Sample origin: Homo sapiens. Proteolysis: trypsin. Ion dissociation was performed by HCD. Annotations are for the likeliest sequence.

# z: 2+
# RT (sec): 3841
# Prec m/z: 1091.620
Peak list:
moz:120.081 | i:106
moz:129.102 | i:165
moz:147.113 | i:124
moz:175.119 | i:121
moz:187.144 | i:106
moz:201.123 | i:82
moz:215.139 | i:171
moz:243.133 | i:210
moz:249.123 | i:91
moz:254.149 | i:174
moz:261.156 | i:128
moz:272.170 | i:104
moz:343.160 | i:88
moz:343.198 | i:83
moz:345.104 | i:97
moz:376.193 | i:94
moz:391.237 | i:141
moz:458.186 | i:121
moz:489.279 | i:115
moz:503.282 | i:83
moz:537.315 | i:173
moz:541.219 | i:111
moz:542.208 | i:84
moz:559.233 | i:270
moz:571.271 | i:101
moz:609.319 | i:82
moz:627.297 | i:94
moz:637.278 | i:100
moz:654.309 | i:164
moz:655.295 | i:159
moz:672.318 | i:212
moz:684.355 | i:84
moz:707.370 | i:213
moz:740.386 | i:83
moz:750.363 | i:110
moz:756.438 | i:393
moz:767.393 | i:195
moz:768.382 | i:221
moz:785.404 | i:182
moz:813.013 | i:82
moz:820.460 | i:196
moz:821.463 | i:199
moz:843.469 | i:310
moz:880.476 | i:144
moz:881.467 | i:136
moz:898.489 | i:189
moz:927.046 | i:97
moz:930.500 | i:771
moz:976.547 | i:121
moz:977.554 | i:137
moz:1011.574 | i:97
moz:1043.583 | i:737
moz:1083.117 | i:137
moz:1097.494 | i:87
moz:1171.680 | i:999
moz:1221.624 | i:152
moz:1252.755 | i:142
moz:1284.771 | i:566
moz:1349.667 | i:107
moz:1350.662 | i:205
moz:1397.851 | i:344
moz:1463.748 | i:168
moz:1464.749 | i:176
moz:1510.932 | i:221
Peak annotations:
| m/z | ion |
|---|---|
| 175.119 | y1 |
| 187.144 | a2 |
| 201.123 | internal LS |
| 215.139 | b2 |
| 343.160 | internal LDN |
| 345.104 | internal DND |
| 376.193 | y3 |
| 458.186 | internal LDND |
| 489.279 | y4 |
| 542.208 | b5-NH3 |
| 559.233 | b5 |
| 654.309 | b6-H2O |
| 655.295 | b6-NH3 |
| 672.318 | b6 |
| 756.438 | y7 |
| 767.393 | b7-H2O |
| 768.382 | b7-NH3 |
| 785.404 | b7 |
| 843.469 | y8 |
| 880.476 | b8-H2O |
| 881.467 | b8-NH3 |
| 898.489 | b8 |
| 927.046 | y17²⁺ |
| 930.500 | y9 |
| 1011.574 | b9 |
| 1043.583 | y10 |
| 1083.117 | p-NH3²⁺ |
| 1171.680 | y11 |
| 1252.755 | b11 |
| 1284.771 | y12 |
| 1397.851 | y13 |
| 1510.932 | y14 |
Leading candidate: TLDNDILLIKLSSPAVINSR [0.99]
Mods: none
Chemical formula: C96H168N26O31
Monoisotopic mass: 2181.2369 Da
Intensity explained: 65%
Cleavages seen: 14 of 19
Source protein: Trypsin-2 (PRSS2, P07478)
Species: Homo sapiens
Stretches of unproven order: T1-L2, N4-D5, P14-V16, N18-S19